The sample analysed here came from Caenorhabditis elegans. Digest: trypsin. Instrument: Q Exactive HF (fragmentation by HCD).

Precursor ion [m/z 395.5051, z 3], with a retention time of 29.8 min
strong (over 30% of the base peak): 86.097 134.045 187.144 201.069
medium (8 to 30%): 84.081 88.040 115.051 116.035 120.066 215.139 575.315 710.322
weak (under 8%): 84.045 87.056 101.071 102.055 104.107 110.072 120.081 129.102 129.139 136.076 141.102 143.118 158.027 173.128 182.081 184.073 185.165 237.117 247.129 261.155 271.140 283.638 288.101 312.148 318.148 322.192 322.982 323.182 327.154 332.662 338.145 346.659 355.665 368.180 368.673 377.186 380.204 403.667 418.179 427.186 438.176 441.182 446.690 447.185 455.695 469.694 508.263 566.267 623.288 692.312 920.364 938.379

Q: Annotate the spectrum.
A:
ion	m/z
y1	134.045
y2	247.129
b2	380.204
b3	508.263
b4	623.288
b4^2	312.148
b5	710.322
b5^2	355.665
b6	938.379
b6^2	469.694
y1-H2O	116.035
b5-H2O	692.312
b5-H2O^2	346.659
b6-H2O	920.364
Imm-Q-NH3	84.045
Imm-L/I	86.097
Imm-D	88.040
Imm-Q	101.071
Imm-H	110.072

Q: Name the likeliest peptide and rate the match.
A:
1. K[+114.0429]HQDSC[+125.0477]LD, probability 99%

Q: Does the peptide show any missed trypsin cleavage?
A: Zero.

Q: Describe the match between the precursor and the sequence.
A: Theoretical m/z 395.5049; mass error +0.6 ppm.

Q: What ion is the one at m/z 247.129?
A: m/z 247.129 = y2; the last 2 residues (LD), charge 1+.

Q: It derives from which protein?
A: Paramyosin (unc-15, P10567), residues 122 to 129.